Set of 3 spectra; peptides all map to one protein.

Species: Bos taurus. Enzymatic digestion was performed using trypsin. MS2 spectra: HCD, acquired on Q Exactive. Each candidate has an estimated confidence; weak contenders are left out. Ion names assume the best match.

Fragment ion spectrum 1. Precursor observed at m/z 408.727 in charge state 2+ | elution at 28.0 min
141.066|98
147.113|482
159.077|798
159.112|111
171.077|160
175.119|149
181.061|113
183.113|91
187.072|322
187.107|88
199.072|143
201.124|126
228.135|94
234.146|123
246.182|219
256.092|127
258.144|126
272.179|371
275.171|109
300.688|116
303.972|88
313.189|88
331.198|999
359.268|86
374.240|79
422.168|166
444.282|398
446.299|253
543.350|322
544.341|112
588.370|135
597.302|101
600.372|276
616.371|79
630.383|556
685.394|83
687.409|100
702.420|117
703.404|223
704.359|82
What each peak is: {"y1 +K": 147.113, "y2 +S": 234.146, "y3 +P": 331.198, "y4 +L": 444.282, "y5 +V": 543.350, "y5^2+": 272.179, "y6 +S": 630.383, "b2 +DA": 187.072, "y3-H2O": 313.189, "b3-H2O": 256.092, "a2": 159.077, "int(SV-CO)": 159.112, "int(SV)": 187.107, "int(ASV)": 258.144}
Peptide candidates:
- DASVLPSK [confident]

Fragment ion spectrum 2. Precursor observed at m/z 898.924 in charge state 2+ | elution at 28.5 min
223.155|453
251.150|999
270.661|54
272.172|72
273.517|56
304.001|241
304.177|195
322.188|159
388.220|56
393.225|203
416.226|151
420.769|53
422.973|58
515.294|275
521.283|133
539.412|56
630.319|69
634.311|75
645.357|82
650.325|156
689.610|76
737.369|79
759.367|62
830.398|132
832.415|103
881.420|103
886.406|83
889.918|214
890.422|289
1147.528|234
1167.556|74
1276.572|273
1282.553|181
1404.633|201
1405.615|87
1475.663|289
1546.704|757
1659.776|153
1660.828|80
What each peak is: {"y2 +PR": 272.172, "y4 +GS": 416.226, "y5 +V": 515.294, "y6 +D": 630.319, "y7 +E": 759.367, "y8 +A": 830.398, "y11 +STE": 1147.528, "y12 +E": 1276.572, "y13 +Q": 1404.633, "y14 +A": 1475.663, "y15 +A": 1546.704, "y16 +L": 1659.776, "b2 +HL": 251.150, "b3 +A": 322.188, "b4 +A": 393.225, "b5 +Q": 521.283, "b6 +E": 650.325, "b7 +S": 737.369, "b12": 1282.553, "b3-H2O": 304.177, "a2": 223.155, "p-H2O^2+": 889.918, "p-NH3^2+": 890.422}
Peptide candidates:
- HLAAQESTEAEDVGSPR [confident]

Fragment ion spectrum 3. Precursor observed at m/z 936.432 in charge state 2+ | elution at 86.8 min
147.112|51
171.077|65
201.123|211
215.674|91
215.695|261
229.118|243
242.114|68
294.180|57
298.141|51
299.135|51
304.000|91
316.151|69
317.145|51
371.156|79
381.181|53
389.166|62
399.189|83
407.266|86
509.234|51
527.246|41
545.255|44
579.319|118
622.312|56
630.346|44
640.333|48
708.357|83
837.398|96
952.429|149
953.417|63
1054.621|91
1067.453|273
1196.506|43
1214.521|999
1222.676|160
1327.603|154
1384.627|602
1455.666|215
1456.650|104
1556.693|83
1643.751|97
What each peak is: {"y1 +K": 147.112, "y2 +F": 294.180, "y3 +L": 407.266, "y5 +GD": 579.319, "y6 +E": 708.357, "y7 +E": 837.398, "y8 +D": 952.429, "y9 +D": 1067.453, "y10 +F": 1214.521, "y11 +I": 1327.603, "y12 +G": 1384.627, "y13 +A": 1455.666, "y14 +T": 1556.693, "y15 +S": 1643.751, "b2 +VE": 229.118, "b3 +S": 316.151, "b6 +TAG": 545.255, "y10-H2O": 1196.506, "b3-H2O": 298.141, "b4-H2O": 399.189, "b6-H2O": 527.246, "b7-H2O": 640.333, "a2": 201.123, "int(STAG)": 317.145, "int(ESTA)": 389.166}
Peptide candidates:
- VESTAGIFDDEEGDLFK [confident]

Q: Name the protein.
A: WASH complex subunit 2A (WASHC2A, F1MTG3).

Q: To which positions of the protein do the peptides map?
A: VESTAGIFDDEEGDLFK (474-490), DASVLPSK (556-563), HLAAQESTEAEDVGSPR (1044-1060).

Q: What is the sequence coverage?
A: 42 of 1333 residues covered (3%).